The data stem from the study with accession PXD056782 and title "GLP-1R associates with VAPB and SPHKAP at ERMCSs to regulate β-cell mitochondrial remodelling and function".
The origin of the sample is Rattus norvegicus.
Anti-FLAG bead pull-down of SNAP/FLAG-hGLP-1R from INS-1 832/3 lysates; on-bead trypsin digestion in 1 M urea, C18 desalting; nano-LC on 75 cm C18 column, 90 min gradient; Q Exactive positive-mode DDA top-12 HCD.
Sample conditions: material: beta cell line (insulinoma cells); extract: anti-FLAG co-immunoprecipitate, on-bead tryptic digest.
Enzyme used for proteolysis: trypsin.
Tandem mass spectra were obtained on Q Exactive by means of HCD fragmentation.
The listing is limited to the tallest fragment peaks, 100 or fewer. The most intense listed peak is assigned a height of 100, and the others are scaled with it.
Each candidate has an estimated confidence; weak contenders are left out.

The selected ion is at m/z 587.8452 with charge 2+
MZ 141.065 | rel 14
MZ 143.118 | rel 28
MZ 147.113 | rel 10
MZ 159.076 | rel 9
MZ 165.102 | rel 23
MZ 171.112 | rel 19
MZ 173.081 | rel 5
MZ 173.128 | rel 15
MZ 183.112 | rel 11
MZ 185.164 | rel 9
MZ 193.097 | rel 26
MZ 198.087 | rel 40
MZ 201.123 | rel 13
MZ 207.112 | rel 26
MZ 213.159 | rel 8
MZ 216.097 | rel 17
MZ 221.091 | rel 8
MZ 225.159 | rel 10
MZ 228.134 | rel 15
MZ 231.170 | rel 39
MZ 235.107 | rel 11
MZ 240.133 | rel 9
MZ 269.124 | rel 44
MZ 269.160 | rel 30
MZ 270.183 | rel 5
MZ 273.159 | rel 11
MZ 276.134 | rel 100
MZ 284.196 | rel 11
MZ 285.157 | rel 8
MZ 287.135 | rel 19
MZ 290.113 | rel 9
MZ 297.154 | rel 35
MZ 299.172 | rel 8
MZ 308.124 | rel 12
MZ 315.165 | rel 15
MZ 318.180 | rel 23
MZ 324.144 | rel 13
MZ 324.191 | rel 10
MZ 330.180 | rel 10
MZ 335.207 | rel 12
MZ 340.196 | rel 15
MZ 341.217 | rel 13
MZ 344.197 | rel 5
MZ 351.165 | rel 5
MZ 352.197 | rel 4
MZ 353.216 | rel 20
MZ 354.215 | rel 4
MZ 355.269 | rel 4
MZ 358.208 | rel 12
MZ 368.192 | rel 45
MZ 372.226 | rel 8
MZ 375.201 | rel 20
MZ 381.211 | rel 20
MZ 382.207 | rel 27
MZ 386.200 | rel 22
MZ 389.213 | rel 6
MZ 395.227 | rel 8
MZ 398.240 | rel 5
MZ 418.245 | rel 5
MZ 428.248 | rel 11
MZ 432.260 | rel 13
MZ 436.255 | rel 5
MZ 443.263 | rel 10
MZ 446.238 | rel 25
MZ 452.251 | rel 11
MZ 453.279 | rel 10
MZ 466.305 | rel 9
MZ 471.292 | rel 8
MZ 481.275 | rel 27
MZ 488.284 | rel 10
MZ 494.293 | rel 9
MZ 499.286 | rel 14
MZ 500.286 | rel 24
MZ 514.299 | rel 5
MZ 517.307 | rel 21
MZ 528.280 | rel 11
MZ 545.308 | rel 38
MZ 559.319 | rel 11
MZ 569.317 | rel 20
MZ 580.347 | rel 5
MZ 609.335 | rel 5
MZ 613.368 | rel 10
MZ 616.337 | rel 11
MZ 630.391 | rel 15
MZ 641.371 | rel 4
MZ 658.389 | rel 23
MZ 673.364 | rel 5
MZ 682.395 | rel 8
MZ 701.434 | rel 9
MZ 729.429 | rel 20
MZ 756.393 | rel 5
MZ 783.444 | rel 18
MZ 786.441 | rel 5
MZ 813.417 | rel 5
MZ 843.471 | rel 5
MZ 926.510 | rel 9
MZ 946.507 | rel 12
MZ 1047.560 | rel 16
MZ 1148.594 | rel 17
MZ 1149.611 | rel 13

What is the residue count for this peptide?
It has 12 residues.

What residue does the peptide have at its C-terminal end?
Leucine or isoleucine, L/I.

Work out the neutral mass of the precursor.
Taking the proton mass 1.00728 off the m/z and then multiplying by 2 gives 1173.676 Da.

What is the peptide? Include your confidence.
#1 GLFQVLAGGTVL (very high)

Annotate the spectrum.
a2 = 143.118; b2 = 171.112; GGT-H2O internal = 198.087; y2-H2O = 213.159; GGT internal = 216.097; y2 = 231.170; VLA internal = 284.196; AGGT internal = 287.135; LAGG internal = 299.172; GGTV internal = 315.165; b3 = 318.180; QVL internal = 341.217; FQV internal = 375.201; a4 = 418.245; y5-H2O = 428.248; b4 = 446.238; LFQV internal = 488.284; y6-H2O = 499.286; b5-NH3 = 528.280; b5 = 545.308; b6-NH3 = 641.371; b6 = 658.389; a7 = 701.434; b7 = 729.429; b8 = 786.441; b9 = 843.471; b10-H2O = 926.510

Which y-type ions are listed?
y2.

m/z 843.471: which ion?
The ion observed at m/z 843.471 is b9. It represents the first 9 residues (GLFQVLAGG), charge 1+.

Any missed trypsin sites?
Missed sites: 0.

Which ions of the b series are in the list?
b2, b3, b4, b5, b6, b7, b8 and b9.